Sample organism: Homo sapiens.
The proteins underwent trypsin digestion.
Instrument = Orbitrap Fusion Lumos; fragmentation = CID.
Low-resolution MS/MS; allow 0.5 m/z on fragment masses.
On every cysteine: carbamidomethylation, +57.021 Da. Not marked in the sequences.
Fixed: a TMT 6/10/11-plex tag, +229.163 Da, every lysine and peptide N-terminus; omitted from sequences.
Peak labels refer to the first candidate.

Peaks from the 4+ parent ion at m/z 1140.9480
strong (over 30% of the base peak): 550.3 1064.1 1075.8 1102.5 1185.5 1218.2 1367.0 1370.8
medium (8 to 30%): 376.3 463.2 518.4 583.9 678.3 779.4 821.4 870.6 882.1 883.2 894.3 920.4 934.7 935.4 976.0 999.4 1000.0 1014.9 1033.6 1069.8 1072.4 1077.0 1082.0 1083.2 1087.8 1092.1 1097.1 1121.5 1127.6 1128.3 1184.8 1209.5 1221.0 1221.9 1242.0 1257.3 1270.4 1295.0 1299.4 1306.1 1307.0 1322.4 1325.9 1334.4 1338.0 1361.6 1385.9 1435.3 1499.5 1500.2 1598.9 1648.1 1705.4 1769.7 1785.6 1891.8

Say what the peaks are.
376.3	y1
463.2	y2
550.3	y3
678.3	y4
779.4	y5
894.3	y6
976.0	y14(2+)
1097.1	y16(2+)
1218.2	y18(2+)
920.4	b5
1185.5	b7
870.6	b11(2+)
999.4	b13(2+)
1064.1	b14(2+)
1184.8	b16(2+)
1242.0	b17(2+)
1306.1	b18(2+)
1370.8	b19(2+)
1435.3	b20(2+)
1499.5	b21(2+)
1705.4	b24(2+)
1769.7	b25(2+)
1891.8	b27(2+)
821.4	b11-H3PO4(2+)
1014.9	b14-H3PO4(2+)
1257.3	b18-H3PO4(2+)
1361.6	b19-H2O(2+)
1385.9	b20-H3PO4(2+)
1598.9	b23-H3PO4(2+)
1785.6	b26-H3PO4(2+)

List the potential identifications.
WELFDQHEES(ph)EEEENQNQEEES(ph)EDEEDTQSSK - 99%

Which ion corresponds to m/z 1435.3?
Ion: b20(2+). m/z: 1435.3. Corresponds to the first 20 residues (WELFDQHEESEEEENQNQEE), charge 2+.